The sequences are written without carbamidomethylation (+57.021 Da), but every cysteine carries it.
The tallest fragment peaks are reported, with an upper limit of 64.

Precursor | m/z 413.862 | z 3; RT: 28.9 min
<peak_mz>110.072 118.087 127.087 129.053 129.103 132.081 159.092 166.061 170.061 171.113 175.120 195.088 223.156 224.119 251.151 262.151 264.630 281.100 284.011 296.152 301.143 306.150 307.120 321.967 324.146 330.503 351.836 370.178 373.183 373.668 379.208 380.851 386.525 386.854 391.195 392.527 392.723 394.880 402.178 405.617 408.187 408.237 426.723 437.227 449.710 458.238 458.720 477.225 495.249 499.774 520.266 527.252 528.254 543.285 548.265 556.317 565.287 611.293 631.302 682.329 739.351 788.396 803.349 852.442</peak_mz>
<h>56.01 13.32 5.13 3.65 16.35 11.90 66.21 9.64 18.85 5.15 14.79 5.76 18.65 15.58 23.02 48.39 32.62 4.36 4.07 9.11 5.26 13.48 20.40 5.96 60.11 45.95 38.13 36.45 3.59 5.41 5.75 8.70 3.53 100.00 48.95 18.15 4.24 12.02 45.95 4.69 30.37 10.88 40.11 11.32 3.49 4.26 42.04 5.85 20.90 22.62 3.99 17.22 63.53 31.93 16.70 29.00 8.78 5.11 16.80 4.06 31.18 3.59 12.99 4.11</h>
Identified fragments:
175.120 → y1 +R
262.151 → y2 +S
391.195 → y3 +E
528.254 → y4 +H
264.630 → y4 2+
373.668 → y6 2+ +AM(ox)
803.349 → y7 +G
402.178 → y7 2+
458.720 → y8 2+ +L
306.150 → y8 3+
527.252 → y9 2+ +H
351.836 → y9 3+
324.146 → b2 +WH
437.227 → b3 +L
565.287 → b5 +GA
373.183 → y3-H2O
611.293 → y5-CH4SO
682.329 → y6-CH4SO
739.351 → y7-CH4SO
370.178 → y7-CH4SO 2+
426.723 → y8-CH4SO 2+
449.710 → y8-H2O 2+
495.249 → y9-CH4SO 2+
296.152 → a2
392.527 → prec-CH4SO 3+
408.187 → prec-NH3 3+
171.113 → internal-LG
223.156 → internal-HL-CO
251.151 → internal-HL
379.208 → internal-HLGA
110.072 → Imm-H
159.092 → Imm-W
Peptide: WHLGAM(ox)HESR
Reliability: 99%
Molecular formula: C53H78N18O15S; Protein match: von Willebrand factor C and EGF domain-containing protein (VWCE, Q96DN2); Organism: Homo sapiens; Observed mass: 1238.564 Da; Order not shown by the fragments: none

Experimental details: The sample is from Homo sapiens. Precursors were fragmented using HCD.